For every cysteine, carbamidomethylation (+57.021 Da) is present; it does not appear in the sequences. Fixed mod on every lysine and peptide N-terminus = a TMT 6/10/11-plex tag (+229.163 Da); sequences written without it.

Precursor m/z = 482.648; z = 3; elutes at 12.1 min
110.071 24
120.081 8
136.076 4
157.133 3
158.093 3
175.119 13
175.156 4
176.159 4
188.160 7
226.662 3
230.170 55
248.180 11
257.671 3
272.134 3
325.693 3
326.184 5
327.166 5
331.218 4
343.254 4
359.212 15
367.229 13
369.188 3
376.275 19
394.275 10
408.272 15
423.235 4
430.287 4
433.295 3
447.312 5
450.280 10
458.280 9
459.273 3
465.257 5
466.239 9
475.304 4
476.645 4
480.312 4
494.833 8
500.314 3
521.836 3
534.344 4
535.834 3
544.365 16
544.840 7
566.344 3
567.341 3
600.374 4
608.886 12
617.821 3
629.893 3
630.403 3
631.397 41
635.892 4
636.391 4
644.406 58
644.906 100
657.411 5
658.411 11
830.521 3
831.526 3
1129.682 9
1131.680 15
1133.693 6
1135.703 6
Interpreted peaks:
376.28  y1 +K
447.31  y2 +A
534.34  y3 +S
631.40  y4 +P
494.83  y5(2+) +K
544.37  y6(2+) +V
359.21  b1 +E
458.28  b2 +V
408.27  b3(2+) +K
500.31  b5(2+) +PS
535.83  b6(2+) +A
331.22  a1
430.29  a2
476.65  precursor-18(3+)
230.17  cleaved tag
Proposed sequence: EVKPSAK
Probability correct: 99%
Lower-ranked matches: n/a
Molecular formula: C57[13C]12H119N12[15N]3O17
Monoisotopic mass: 1444.9222 Da
Explained intensity: 32%
Bonds covered: 6 of 6
Protein: Heterochromatin protein 1-binding protein 3 (HP1BP3, Q5ZM33)
Organism: Gallus gallus
Neutral mass: 1444.922 Da

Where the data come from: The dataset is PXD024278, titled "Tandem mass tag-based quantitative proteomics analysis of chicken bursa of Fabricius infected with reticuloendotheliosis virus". Species: Gallus gallus. Experimental condition: strain: specific-pathogen-free chicken; material: bursa of Fabricius; fraction: 5. The digestion used trypsin. Instrument: Q Exactive Plus; fragmentation: HCD.